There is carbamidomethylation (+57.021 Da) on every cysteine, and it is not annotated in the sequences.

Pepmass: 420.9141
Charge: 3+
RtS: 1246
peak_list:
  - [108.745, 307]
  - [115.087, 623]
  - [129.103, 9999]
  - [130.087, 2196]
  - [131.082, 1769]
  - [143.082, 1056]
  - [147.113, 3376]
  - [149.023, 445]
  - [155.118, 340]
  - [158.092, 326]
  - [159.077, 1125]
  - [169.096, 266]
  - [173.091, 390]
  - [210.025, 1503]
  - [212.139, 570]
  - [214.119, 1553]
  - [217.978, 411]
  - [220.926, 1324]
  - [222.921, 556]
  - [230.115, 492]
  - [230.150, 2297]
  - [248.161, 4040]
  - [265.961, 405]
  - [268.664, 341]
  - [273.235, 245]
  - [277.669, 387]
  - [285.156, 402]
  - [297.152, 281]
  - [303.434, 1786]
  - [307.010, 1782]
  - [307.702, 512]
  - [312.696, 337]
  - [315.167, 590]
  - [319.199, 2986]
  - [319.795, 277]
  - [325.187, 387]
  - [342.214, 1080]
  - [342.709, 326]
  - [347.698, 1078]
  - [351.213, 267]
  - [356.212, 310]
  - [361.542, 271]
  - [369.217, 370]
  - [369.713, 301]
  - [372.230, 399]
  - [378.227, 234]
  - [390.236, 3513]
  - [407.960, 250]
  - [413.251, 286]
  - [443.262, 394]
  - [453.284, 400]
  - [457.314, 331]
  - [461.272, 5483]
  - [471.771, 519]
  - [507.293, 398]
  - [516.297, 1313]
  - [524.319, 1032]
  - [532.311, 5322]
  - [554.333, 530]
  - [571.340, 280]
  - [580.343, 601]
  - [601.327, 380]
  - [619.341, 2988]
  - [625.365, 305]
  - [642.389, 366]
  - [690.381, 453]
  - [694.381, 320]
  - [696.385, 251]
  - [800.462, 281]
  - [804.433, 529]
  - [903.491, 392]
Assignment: TKKVNASAAAATK [confident, 99%]
Calculated mass: 1259.7197 Da
Bond coverage: 12 of 12
Order not fixed by the main ion series: none
Peak identities: 115.087 AA-CO internal | 129.103 y1-H2O | 130.087 y1-NH3 | 131.082 AS-CO internal | 143.082 AA internal | 147.113 y1 | 159.077 AS internal | 173.091 AT internal | 212.139 b2-H2O | 214.119 VN internal | 230.115 ASA internal | 230.150 b2 | 248.161 y2 | 277.669 b5-NH3(2+) | 285.156 VNA internal | 312.696 b6-H2O(2+) | 315.167 AAAT internal | 319.199 y3 | 342.214 KVN internal | 356.212 b7-H2O(2+) | 372.230 y4-H2O | 390.236 y4 | 413.251 KVNA internal | 443.262 y5-H2O | 457.314 b4 | 461.272 y5 | 471.771 b10(2+) | 507.293 b11(2+) | 516.297 y11(2+) | 532.311 y6 | 554.333 b5-NH3 | 571.340 y12-H2O(2+) | 580.343 y12(2+) | 601.327 y7-H2O | 619.341 y7 | 625.365 b6-NH3 | 642.389 b6 | 690.381 y8 | 800.462 b8 | 903.491 y10

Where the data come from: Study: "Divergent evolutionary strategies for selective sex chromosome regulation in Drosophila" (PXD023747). The sample is from Drosophila virilis. Conditions of this sample: treatment: FLAG-only control pull-down; extract: anti-FLAG affinity purification, on-bead tryptic digest. The digesting enzyme was trypsin. Acquisition details: instrument Q Exactive HF, fragmentation HCD.